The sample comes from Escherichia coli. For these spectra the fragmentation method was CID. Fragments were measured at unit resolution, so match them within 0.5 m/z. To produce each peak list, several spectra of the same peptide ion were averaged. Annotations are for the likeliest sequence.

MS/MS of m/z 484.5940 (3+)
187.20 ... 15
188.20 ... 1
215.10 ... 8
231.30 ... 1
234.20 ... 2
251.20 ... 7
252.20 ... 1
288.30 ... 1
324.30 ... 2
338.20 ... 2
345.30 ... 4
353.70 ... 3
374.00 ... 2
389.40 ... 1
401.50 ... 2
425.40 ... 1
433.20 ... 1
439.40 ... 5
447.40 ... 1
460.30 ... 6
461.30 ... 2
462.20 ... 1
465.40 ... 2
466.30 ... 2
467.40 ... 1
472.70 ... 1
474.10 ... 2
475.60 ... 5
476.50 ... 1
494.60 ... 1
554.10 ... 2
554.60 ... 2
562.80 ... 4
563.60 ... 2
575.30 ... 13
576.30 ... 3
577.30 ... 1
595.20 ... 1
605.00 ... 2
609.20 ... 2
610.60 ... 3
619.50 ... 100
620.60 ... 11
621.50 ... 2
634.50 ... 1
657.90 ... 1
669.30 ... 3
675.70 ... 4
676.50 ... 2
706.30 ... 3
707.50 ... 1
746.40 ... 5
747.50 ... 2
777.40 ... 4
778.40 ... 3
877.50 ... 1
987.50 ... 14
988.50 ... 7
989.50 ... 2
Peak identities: y3 +GLR 345.30 | y4 +D 460.30 | y5 +D 575.30 | y6 +M 706.30 | y6²⁺ 353.70 | y7 +A 777.40 | y9 +PI 987.50 | y10²⁺ +H 562.80 | y11²⁺ +I 619.50 | b2 +TL 215.10 | b7 746.40 | b7²⁺ 374.00 | b8²⁺ +M 439.40 | a2 187.20 | y4 M+1 461.30 | y5 M+1 576.30 | b7 M+1 747.50 | y7 M+1 778.40 | y9 M+1 988.50
Putative peptide: TLIHPIAMDDGLR (confidence 99%)
Mods: none | Molecular formula: C63H106N18O19S | Explained intensity: 70% | Cleavages seen: 8 of 12 | Order not fixed by the main ion series: T1-L2, P5-I6, G11-R13